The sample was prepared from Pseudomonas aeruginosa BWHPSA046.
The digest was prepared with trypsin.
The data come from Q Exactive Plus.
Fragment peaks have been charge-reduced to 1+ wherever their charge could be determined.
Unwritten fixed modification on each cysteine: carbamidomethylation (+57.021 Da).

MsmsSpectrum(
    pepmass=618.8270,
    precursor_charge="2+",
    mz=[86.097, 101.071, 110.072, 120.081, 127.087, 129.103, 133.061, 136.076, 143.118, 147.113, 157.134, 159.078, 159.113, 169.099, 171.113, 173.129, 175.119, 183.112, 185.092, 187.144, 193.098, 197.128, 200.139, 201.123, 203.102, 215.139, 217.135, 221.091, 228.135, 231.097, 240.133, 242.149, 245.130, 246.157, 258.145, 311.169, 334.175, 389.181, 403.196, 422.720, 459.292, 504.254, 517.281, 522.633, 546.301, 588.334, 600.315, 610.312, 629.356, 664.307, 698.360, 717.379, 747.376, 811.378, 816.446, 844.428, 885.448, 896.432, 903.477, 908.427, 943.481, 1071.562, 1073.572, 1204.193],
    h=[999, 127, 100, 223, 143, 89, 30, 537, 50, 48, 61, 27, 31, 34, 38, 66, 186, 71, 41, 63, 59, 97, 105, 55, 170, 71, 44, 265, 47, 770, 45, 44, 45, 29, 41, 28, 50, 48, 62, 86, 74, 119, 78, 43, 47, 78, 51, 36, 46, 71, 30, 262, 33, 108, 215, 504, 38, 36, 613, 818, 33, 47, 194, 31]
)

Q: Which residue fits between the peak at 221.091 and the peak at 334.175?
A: The match is leucine or isoleucine (L/I): gap 113.084, residue mass 113.084.

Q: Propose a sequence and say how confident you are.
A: YGLSVEEAGLAK (confidence 99%)

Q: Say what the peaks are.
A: 86.10 [imm(L/I)], 129.10 [y1-H2O], 136.08 [imm(Y)], 143.12 [internal GL-CO], 147.11 [y1], 171.11 [internal GL], 193.10 [a2], 200.14 [y2-H2O], 201.12 [y2-NH3], 221.09 [b2], 240.13 [internal GLS-H2O], 242.15 [internal AGL], 258.15 [internal GLS], 334.18 [b3], 403.20 [b4-H2O], 459.29 [y5], 588.33 [y6], 610.31 [precursor-NH3 2+], 717.38 [y7], 816.45 [y8], 903.48 [y9]

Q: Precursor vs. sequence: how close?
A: The computed m/z is 618.8272; the error is therefore -0.3 ppm.

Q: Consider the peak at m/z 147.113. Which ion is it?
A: Peak m/z 147.113 -> y1: the last residue (K), charge 1+.

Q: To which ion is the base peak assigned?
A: m/z 86.097 is due to imm(L/I), that is, the immonium ion of leucine or isoleucine.

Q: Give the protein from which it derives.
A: Type IV pilus inner membrane component PilM (pilM, G3XD28), residues 236 to 247.